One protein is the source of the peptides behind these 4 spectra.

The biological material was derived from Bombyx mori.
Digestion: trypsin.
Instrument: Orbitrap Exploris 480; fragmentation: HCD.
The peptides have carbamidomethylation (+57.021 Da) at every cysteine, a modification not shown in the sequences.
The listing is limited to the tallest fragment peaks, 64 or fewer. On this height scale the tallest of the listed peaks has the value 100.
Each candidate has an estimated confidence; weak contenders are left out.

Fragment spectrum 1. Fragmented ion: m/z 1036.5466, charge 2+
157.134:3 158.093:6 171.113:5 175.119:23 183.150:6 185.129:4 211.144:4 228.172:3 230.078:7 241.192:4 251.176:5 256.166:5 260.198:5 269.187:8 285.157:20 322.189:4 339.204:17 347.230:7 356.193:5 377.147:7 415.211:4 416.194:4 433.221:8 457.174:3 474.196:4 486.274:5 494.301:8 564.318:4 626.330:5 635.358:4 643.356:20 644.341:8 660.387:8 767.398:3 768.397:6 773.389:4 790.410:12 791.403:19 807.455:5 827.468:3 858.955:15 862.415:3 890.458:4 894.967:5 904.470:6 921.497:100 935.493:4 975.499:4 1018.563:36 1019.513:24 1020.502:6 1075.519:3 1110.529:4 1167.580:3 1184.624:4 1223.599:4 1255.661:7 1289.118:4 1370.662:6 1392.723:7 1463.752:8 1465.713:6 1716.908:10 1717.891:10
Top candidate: GINAPGVAHADELGYIFSIK (99%)
Ion assignments: b3 (285.16), y16++ (858.96), y16 (1716.91), y4 (494.30), y13 (1463.75), y12 (1392.72), y11 (1255.66), y3 (347.23), b15 (1465.71), b4 (356.19), b2 (171.11), y2 (260.20), y10 (1184.62), y7 (827.47)

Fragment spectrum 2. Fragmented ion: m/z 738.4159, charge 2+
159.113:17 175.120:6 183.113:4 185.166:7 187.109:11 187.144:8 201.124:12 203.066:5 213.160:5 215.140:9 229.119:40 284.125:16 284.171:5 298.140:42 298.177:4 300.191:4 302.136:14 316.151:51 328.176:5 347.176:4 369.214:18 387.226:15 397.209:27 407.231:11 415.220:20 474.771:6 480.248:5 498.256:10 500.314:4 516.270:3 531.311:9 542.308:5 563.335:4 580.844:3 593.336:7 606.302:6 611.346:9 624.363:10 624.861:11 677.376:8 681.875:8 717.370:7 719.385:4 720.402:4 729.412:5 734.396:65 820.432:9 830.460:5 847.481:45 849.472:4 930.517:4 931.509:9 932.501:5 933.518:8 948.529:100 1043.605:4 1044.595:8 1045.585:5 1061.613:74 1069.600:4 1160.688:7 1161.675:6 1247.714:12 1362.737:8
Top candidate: IDSVLTLGNRPYK (99%)
Ion assignments: y8 (948.53), y9 (1061.61), y6 (734.40), b3 (316.15), y7 (847.48), b3-H2O (298.14), b2 (229.12), b4-H2O (397.21), b4 (415.22), internal SV-CO (159.11), internal DSV-H2O (284.13), a4 (387.23), internal DSV (302.14), a2 (201.12), y11 (1247.71), y11++ iso1 (624.86), internal SV (187.11), y3 (407.23), y11++ (624.36), y8-NH3 (931.51), internal LT (215.14), y9++ (531.31), b6-H2O (611.35), internal LT-CO (187.14), y5 (677.38), y12++ (681.88), y12 (1362.74), y9-NH3 (1044.60), y10 (1160.69), internal VL-CO (185.17), y6-NH3 (717.37), y8++ (474.77), internal VL (213.16), internal DS (203.07), prec-H2O++ (729.41), y7-NH3 (830.46), internal GNR (328.18), y9-H2O (1043.61), b10 (1069.60), y4 (563.34), internal SVL (300.19), y8-H2O (930.52), y10++ (580.84)

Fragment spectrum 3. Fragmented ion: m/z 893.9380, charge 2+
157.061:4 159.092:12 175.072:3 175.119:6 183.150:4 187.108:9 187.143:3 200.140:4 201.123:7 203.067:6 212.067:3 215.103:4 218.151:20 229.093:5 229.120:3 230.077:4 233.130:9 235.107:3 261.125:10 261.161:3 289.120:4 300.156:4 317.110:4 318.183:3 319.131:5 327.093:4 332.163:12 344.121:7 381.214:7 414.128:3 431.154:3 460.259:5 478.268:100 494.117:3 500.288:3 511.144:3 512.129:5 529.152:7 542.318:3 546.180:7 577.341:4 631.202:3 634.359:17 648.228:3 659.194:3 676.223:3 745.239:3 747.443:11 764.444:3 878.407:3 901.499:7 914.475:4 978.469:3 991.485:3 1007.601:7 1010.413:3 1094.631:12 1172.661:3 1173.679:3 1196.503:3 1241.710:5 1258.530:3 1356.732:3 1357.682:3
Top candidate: SDNNDFSLFLGVPYAK (99%)
Ion assignments: y4 (478.27), y2 (218.15), y6 (634.36), y10 (1094.63), internal PYA (332.16), y7 (747.44), internal PY (261.13), internal PY-CO (233.13), y3 (381.21), y9 (1007.60), y2-NH3 (201.12), b5 (546.18), b5-NH3 (529.15), internal DNN (344.12), b2 (203.07), internal NN (229.09), y11 (1241.71), y4-H2O (460.26), b3 (317.11), internal DN (230.08), y5 (577.34), y2-H2O (200.14), b6-NH3 (676.22), b4 (431.15), internal FS (235.11), a2 (175.07), internal LF (261.16), b4-NH3 (414.13), y12 (1356.73), internal FLG (318.18)

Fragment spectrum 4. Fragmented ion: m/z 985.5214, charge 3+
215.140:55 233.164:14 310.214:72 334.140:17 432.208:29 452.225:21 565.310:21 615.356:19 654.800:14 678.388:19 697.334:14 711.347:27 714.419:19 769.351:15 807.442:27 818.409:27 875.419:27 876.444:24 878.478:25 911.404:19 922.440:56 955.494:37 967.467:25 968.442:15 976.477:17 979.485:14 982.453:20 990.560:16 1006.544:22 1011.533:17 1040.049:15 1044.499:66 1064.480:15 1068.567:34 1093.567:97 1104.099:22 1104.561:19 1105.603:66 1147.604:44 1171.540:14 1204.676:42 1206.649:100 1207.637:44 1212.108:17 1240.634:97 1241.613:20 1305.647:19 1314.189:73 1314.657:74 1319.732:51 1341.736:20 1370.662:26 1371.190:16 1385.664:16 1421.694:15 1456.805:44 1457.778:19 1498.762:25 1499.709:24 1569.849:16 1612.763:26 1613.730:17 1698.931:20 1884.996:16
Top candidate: ITIFGESAGGHSVELHLLSQAEILYNR (99%)
Ion assignments: y10 (1206.65), y9 (1093.57), y23++ (1240.63), y24++ (1314.19), b3-H2O (310.21), b2 (215.14), y11 (1319.73), y12 (1456.81), y21++ (1147.60), y19++ (1068.57), b16++ (818.41), y6 (807.44), b15 (1498.76), y7 (878.48), b9 (876.44), y8 (1006.54), y20++ (1104.10), y4 (565.31), y3 (452.23), y14 (1698.93), y5 (678.39), y24-NH3++ (1305.65), internal FGE (334.14), y17++ (1011.53), y22++ (1212.11), b14 (1385.66), y13 (1569.85), y16 (1885.00), y18++ (1040.05)

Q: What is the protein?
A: Carboxylic ester hydrolase (100144572, B1Q137).

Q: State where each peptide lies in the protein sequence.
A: SDNNDFSLFLGVPYAK (40-55), ITIFGESAGGHSVELHLLSQAEILYNR (197-223), GINAPGVAHADELGYIFSIK (431-450), IDSVLTLGNRPYK (505-517).

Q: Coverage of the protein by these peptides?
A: 14% (76 of 545 residues).